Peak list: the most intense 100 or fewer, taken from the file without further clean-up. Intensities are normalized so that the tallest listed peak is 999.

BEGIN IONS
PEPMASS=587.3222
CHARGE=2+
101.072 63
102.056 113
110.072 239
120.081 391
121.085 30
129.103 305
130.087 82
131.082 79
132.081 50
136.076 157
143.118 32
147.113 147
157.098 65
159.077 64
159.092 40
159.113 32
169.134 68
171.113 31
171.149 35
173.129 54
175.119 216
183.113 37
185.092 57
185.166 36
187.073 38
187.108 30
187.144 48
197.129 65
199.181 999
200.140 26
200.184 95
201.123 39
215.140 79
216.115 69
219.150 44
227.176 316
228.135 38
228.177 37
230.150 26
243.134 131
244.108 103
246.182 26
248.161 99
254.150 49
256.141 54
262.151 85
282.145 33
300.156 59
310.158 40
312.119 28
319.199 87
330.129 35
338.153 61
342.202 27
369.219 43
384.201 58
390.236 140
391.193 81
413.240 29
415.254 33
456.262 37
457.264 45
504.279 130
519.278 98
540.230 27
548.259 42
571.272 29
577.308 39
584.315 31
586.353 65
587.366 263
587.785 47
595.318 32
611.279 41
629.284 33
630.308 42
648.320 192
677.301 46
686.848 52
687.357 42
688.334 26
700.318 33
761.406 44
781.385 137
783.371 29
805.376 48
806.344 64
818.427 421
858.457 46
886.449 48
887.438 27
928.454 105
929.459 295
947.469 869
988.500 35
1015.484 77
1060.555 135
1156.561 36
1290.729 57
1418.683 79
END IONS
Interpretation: IIEGIEEAATK
Conf.: 0.99
Modified residues: none; Monoisotopic mass: 1172.6289 Da; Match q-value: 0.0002; Source protein: Helicase, putative (Tb09.211.4430, Q38D68); Protein positions: 1259-1269; Species: Trypanosoma brucei; Observed mass: 1172.630 Da
Annotated peaks:
102.056  immonium E
129.103  y1-H2O
130.087  y1-NH3
143.118  int. GI-CO
147.113  y1
159.077  int. EG-CO
171.113  int. GI
187.073  int. EG
199.181  a2
200.184  a2 iso1
215.140  int. IE-CO
227.176  b2
228.177  b2 iso1
230.150  y2-H2O
243.134  int. IE
248.161  y2
282.145  int. IEG-H2O
300.156  int. IEG
312.119  int. EEA-H2O
319.199  y3
330.129  int. EEA
390.236  y4
413.240  b4
519.278  y5
630.308  y6-H2O
648.320  y6
761.406  y7
818.427  y8
929.459  y9-H2O
947.469  y9
1060.555  y10

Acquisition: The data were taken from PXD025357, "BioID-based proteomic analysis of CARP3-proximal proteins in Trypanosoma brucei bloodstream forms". The sample material stems from Trypanosoma brucei. Experimental condition: material: cells; time: bloodstream form. The digestion used trypsin. MS used: Q Exactive. Charge deconvolution was applied to those fragments whose charge was readable.